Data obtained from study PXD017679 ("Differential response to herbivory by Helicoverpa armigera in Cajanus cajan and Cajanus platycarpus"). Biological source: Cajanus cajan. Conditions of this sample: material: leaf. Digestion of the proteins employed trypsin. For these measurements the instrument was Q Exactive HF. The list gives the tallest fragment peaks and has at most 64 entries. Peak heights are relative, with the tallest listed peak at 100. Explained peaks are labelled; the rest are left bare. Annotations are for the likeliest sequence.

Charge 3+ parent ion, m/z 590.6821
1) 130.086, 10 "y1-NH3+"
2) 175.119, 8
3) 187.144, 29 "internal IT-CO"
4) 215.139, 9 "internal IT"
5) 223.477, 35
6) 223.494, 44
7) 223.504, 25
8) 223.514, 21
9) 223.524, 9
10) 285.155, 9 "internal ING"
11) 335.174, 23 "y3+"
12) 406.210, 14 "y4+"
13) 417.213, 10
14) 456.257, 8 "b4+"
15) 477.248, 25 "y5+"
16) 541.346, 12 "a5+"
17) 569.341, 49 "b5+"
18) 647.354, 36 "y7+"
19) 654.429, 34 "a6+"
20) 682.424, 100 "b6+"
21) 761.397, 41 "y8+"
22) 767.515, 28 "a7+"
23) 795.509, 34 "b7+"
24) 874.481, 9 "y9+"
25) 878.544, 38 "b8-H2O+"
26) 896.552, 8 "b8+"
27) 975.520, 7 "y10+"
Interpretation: IRDALLITINGIAAGMK
ID confidence: firm, 99%
Other possibilities: none
Formula: C78H140N22O22S
Precursor mass error: +0.6 ppm
Intensity explained: 78%
Backbone bonds with an ion: 10 of 16
Protein: phosphoenolpyruvate carboxylase (KK1_025033, A0A151SE33)
Position in protein: 949-965
Neutral mass: 1769.024 Da